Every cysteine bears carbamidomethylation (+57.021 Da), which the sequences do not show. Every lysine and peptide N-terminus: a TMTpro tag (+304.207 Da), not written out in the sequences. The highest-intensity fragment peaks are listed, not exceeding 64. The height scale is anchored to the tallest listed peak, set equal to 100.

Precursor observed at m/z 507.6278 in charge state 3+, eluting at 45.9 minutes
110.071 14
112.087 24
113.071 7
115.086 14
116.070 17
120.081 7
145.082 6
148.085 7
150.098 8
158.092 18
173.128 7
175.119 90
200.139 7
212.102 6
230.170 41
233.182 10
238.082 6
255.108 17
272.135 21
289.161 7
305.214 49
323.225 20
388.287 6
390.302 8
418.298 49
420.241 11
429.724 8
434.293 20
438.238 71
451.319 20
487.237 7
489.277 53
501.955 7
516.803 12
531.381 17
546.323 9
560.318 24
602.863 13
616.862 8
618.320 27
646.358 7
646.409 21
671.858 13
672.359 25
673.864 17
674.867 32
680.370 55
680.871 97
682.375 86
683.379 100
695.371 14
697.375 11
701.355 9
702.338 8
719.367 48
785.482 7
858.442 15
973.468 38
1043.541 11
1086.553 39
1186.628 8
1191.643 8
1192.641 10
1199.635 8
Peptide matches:
#1 LIDRTESLNR | 0.99
Elemental formula: C58[13C]7H114N18[15N]2O21 | Calculated mass: 1519.8643 Da | Mass error: -1.8 ppm | Matched intensity: 47% | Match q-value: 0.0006 | Protein's organism: Homo sapiens | Neutral mass: 1519.862 Da | Residues whose order the peaks leave open: none
Annotated peaks: immonium R-NH3 112.087, y1-NH3 158.092, y1 175.119, y2-NH3 272.135, y2 289.161, intact tag 305.214, a1 390.302, b1 418.298, y7-NH3 2+ 429.724, y7 2+ 438.238, y8-NH3 2+ 487.237, y4 489.277, precursor-NH3 3+ 501.955, b6 2+ 516.803, b2 531.381, b7 2+ 560.318, b8 2+ 616.862, y5 618.320, b3 646.409, y6-H2O 701.355, y6-NH3 702.338, y6 719.367, b4-NH3 785.482, y7-NH3 858.442, y8-NH3 973.468, y9-NH3 1086.553

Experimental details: This sample is of Homo sapiens origin. Protein cleavage by trypsin. Instrument = Orbitrap Exploris 480; fragmentation = HCD.